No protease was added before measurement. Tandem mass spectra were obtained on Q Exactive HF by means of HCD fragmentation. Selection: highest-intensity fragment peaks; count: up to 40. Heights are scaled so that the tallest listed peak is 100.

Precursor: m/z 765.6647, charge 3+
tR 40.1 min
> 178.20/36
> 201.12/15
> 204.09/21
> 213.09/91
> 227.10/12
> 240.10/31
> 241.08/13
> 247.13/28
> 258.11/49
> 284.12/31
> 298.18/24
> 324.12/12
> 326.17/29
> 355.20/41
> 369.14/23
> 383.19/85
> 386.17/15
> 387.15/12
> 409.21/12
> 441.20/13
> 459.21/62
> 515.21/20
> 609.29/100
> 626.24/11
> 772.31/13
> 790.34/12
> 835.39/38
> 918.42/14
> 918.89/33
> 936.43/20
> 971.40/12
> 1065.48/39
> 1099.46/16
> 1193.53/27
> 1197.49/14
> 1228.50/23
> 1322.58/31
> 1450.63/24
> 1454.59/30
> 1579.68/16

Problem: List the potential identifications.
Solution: APDVPEPETEQEQEQEPDID
Confidence in the match: confident

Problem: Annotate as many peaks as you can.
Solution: 609.29 = b6, 213.09 = PD internal, 383.19 = b4, 459.21 = y4, 258.11 = EQ internal, 355.20 = a4, 1065.48 = b10, 835.39 = b8, 1322.58 = b12, 240.10 = EQ-H2O internal, 284.12 = b3, 326.17 = VPE internal, 247.13 = y2, 1193.53 = b11, 1450.63 = b13, 369.14 = EQE-H2O internal, 515.21 = EQEQ internal, 936.43 = b9, 1579.68 = b14, 386.17 = QEQ internal, 918.42 = b9-H2O, 441.20 = y4-H2O, 387.15 = EQE internal, 227.10 = PE internal, 409.21 = PDVP internal

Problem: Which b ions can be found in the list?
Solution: b3, b4, b6, b8, b9, b10, b11, b12, b13 and b14.